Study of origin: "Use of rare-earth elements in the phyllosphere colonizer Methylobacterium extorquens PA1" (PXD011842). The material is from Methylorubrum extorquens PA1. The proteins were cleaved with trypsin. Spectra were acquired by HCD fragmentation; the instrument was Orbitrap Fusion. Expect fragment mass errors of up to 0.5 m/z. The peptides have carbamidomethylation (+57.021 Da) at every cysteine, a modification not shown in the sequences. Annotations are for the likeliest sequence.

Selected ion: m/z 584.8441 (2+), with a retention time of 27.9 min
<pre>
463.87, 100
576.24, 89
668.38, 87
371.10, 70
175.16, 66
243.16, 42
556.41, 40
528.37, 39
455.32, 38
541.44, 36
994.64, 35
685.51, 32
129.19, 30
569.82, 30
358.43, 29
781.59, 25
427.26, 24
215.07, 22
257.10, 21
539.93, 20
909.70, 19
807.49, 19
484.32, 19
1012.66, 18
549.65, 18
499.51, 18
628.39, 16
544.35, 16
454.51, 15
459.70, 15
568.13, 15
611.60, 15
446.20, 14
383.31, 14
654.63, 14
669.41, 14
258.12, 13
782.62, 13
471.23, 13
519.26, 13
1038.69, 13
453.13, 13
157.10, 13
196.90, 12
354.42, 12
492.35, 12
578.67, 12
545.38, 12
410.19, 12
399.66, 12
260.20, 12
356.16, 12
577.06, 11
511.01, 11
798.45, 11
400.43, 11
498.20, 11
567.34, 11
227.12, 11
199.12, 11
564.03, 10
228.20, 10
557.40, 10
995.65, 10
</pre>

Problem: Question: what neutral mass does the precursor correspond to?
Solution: 1167.674 Da, from (m/z − 1.00728) × 2.

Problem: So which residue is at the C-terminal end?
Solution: Residue: arginine (R).

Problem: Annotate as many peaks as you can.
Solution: y1 +R 175.16, y4 +PIR 541.44, y6 +GS 685.51, y7 +I 798.45, y8(2+) +Q 463.87, y9(2+) +E 528.37, b2 +IE 243.16, b3 +Q 371.10, b4 +I 484.32, b9 994.64, b6 or y5 628.39, parent-H2O(2+) 576.24, b9+i 995.65

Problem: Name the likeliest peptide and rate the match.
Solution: IEQIGSPIRR [99%]

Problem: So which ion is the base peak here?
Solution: At m/z 463.87: y8(2+), corresponding to the last 8 residues (QIGSPIRR), charge 2+.